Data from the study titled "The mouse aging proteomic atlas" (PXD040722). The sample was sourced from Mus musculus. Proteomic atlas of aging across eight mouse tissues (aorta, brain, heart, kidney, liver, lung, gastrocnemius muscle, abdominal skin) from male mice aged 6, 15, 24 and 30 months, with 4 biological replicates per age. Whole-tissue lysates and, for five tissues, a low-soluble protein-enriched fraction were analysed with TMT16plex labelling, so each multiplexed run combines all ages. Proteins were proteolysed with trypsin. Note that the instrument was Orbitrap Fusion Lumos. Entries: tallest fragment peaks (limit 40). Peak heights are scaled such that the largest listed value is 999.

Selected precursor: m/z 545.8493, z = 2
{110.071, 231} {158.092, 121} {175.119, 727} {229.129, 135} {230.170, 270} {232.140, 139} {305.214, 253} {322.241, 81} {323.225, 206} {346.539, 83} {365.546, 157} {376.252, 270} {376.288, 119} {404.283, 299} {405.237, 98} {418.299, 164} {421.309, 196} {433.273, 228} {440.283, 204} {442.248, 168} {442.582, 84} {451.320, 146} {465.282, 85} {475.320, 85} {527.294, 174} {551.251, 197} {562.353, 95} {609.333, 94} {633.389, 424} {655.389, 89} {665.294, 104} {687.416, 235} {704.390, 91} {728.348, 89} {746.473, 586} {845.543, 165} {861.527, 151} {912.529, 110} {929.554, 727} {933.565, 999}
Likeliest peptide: (tmtpro)-VASALVAR
Match confidence: 0.99
PTMs: a TMTpro tag on the N-terminus | Error: +0.9 ppm | Bonds covered: 7 of 7 | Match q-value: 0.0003 | Neutral mass: 1089.684 Da
Explained peaks: y1-NH3 (158.092), y1 (175.119), y2-NH3 (229.129), whole tag (305.214), a1 (376.288), b1 (404.283), b2 (475.320), b3 (562.353), b4 (633.389), y7 (687.416), b5 (746.473), b6 (845.543)